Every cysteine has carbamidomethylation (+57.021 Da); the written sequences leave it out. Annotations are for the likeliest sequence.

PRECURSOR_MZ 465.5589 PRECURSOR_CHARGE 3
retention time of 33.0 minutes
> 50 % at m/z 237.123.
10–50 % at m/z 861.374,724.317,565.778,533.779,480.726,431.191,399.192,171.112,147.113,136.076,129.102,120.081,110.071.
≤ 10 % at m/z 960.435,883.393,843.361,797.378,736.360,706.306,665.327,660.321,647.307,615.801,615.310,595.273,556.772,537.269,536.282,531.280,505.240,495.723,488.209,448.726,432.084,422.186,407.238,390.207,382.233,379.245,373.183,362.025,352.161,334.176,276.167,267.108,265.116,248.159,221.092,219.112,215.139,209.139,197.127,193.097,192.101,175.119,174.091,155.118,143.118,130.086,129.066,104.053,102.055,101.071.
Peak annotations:
mz,ion
147.113,y1+
248.159,y2+
595.273,y5+
724.317,y6+
861.374,y7+
431.191,y7++
960.435,y8+
480.726,y8++
537.269,y9++
565.778,y10++
647.307,y11++
265.116,b2+
129.102,y1-H2O+
130.086,y1-NH3+
660.321,y6-CH4SO+
706.306,y6-H2O+
797.378,y7-CH4SO+
843.361,y7-H2O+
399.192,y7-CH4SO++
422.186,y7-H2O++
448.726,y8-CH4SO++
533.779,y10-CH4SO++
556.772,y10-H2O++
615.310,y11-CH4SO++
237.123,a2+
143.118,internal GL-CO
171.112,internal GL
193.097,internal YG-CO
221.092,internal YG
267.108,internal HE
334.176,internal YGL
407.238,internal GLVH
102.055,imm. E
104.053,imm. M
110.071,imm. H
136.076,imm. Y
Potential peptides:
#1 TYGLVHEEAM[+15.9949]TK | very high, 99%
Monoisotopic mass: 1393.6548 Da
Error: +0.1 ppm
Share of listed intensity explained: 79%
Backbone bonds with an ion: 9 of 11
Observed mass: 1393.655 Da

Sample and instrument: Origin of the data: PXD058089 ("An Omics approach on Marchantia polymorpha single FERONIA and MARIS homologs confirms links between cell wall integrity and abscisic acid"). This sample is of Marchantia polymorpha origin. Conditions of this sample: run type: fraction series; material: thallus with rhizoids; pooled conditions: Tak-1, Tak-2, Mpfer-1, Mpmri-1; extract: strong cation exchange fractionation; fraction: SCX fraction 8. Digestion enzyme: trypsin. MS/MS on Q Exactive Plus, fragmentation by HCD.